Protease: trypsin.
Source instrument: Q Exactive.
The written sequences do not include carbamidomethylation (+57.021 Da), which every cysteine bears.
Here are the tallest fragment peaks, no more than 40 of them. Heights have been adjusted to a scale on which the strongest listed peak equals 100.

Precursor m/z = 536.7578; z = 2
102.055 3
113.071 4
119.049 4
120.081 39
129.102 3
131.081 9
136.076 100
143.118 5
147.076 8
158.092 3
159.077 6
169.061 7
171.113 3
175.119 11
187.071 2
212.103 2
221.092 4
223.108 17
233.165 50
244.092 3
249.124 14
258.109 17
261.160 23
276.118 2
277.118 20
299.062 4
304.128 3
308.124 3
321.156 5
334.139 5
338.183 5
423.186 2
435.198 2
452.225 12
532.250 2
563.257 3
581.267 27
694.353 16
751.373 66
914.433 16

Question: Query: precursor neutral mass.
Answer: By the relation M = (m/z − 1.00728) × 2, M is 1071.501 Da.

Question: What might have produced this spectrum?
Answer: {"ASYGIENYR": "very strong, 99%"}

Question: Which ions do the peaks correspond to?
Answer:
- 175.119: y(1)
- 338.183: y(2)
- 452.225: y(3)
- 581.267: y(4)
- 694.353: y(5)
- 751.373: y(6)
- 914.433: y(7)
- 159.077: b(2)
- 158.092: y(1)-NH3
- 321.156: y(2)-NH3
- 435.198: y(3)-NH3
- 563.257: y(4)-H2O
- 304.128: b(3)-H2O
- 131.081: a(2)
- 143.118: internal-GI-CO
- 171.113: internal-GI
- 221.092: internal-YG
- 244.092: internal-EN
- 308.124: internal-SYG
- 102.055: E immonium
- 136.076: Y immonium

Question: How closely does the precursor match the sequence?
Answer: The error is +2.4 ppm relative to the theoretical m/z of 536.7565.

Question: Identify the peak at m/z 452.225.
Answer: m/z 452.225 is due to y(3), that is, the last 3 residues (NYR), charge 1+.

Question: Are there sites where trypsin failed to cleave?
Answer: It has none.

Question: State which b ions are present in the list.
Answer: b2.